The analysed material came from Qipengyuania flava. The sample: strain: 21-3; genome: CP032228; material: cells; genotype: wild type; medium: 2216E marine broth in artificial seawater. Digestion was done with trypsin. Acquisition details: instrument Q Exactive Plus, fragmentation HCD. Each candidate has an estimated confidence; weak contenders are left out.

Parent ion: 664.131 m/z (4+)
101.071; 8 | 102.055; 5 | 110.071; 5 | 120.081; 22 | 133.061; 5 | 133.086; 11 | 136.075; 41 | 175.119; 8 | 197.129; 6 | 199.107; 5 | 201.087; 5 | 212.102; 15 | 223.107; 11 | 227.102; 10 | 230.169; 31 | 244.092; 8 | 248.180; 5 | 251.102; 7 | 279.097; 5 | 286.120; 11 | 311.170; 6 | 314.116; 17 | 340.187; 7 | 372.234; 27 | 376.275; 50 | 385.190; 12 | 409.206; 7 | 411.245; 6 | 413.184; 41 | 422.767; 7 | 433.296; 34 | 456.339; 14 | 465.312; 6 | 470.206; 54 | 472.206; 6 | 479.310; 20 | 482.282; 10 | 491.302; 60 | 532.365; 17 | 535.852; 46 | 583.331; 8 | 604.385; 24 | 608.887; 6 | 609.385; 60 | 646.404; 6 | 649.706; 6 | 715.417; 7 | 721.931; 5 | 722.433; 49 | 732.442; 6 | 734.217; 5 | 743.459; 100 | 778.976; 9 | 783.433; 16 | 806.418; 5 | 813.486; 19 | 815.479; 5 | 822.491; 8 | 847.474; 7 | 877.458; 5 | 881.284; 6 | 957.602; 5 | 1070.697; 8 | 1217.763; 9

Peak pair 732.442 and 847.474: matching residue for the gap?
It works out to 115.032, which fits aspartate (D) (residue mass 115.027).

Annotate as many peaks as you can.
* 376.275 = y1 +K[TMT6plex]
* 491.302 = y2 +D
* 604.385 = y3 +I
* 732.442 = y4 +Q
* 847.474 = y5 +D
* 422.767 = b3²⁺ +[TMT6plex]-K[TMT6plex]EQ
* 957.602 = b4 +I
* 479.310 = b4²⁺
* 1070.697 = b5 +I
* 535.852 = b5²⁺
* 1217.763 = b6 +F
* 609.385 = b6²⁺
* 722.433 = b8²⁺ +PE
* 778.976 = b9²⁺ +I
* 822.491 = b10²⁺ +S
* 715.417 = y4-NH3
* 813.486 = b10-H2O²⁺
* 199.107 = internal PE-CO
* 223.107 = internal SY-CO
* 227.102 = internal PE
* 244.092 = internal DQ
* 251.102 = internal SY
* 279.097 = internal YD
* 340.187 = internal PEI
* 472.206 = internal DQID
* 101.071 = immonium Q
* 102.055 = immonium E
* 120.081 = immonium F
* 136.075 = immonium Y
* 230.169 = whole tag

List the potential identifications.
1) [TMT6plex]-K[TMT6plex]EQIIFPEISYDQIDK[TMT6plex]: confident

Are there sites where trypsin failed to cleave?
Yes; the enzyme missed 1, after K1.

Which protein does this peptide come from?
Large ribosomal subunit protein uL5 (rplE, A0A222ETJ1), residues 137 to 152.

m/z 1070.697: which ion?
The m/z 1070.697 peak is b5, meaning the first 5 residues (KEQII), charge 1+.

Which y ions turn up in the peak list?
y1, y2, y3, y4 and y5.